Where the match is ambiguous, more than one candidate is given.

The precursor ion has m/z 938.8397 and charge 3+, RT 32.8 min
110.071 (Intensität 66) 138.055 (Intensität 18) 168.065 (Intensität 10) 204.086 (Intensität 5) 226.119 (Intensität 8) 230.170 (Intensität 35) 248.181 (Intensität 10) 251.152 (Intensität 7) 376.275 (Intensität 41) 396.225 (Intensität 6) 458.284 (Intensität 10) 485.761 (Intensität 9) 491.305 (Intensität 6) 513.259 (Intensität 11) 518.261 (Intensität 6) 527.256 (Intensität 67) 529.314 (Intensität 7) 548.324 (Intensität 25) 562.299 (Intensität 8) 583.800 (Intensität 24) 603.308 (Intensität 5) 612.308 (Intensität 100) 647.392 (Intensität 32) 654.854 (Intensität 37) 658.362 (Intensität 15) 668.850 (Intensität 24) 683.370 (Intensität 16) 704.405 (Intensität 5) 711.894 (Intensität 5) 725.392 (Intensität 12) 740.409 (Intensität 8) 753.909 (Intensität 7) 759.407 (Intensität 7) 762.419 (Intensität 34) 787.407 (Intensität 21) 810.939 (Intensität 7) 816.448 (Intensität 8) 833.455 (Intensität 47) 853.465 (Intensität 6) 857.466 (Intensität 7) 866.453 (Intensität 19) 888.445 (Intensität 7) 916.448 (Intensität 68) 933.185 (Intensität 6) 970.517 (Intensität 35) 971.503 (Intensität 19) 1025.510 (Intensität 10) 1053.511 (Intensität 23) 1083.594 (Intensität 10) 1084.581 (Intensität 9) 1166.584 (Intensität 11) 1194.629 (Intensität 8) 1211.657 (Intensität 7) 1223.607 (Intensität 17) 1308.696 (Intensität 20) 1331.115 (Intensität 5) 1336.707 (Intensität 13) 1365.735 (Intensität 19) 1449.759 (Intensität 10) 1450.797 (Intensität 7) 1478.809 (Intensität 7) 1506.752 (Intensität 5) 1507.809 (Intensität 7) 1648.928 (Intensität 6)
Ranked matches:
1) [TMT6plex]-K[Succinyl]AEEEHLGILGPQLHADVGDK[TMT6plex] (prob. 0.90)
Molecular formula: C118[13C]8H202N30[15N]2O40
Bonds covered: 20 of 20
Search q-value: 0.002
Observed mass: 2813.497 Da
Fragment annotation: immonium H 110.071; int PQ 226.119; intact tag 230.170; int HL 251.152; y1 376.275; int LGPQ 396.225; b1 458.284; y7++ 485.761; y2 491.305; b6++ 527.256; b2 529.314; y3 548.324; b7++ 583.800; b8-H2O++ 603.308; b8++ 612.308; y4 647.392; y10++ 654.854; b3 658.362; b9++ 668.850; y11++ 683.370; b10++ 725.392; b11++ 753.909; a4 759.407; y5 762.419; b4 787.407; y14-NH3++ 816.448; y6 833.455; b13-H2O++ 857.466; b13++ 866.453; a5 888.445; b5 916.448; y7 970.517; a6 1025.510; b6 1053.511; y8 1083.594; b17++ 1084.581; b7 1166.584; y9-NH3 1194.629; y9 1211.657; b8 1223.607; y10 1308.696; b9 1336.707; y11 1365.735; b10 1449.759; y12 1478.809; y14 1648.928

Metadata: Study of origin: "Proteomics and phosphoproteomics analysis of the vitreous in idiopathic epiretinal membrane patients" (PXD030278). Taxon: Homo sapiens. Recorded for this sample: material: vitreous humor. Proteins were cut into peptides with trypsin. Fragmentation was carried out by HCD, with Orbitrap Exploris 480 as the instrument.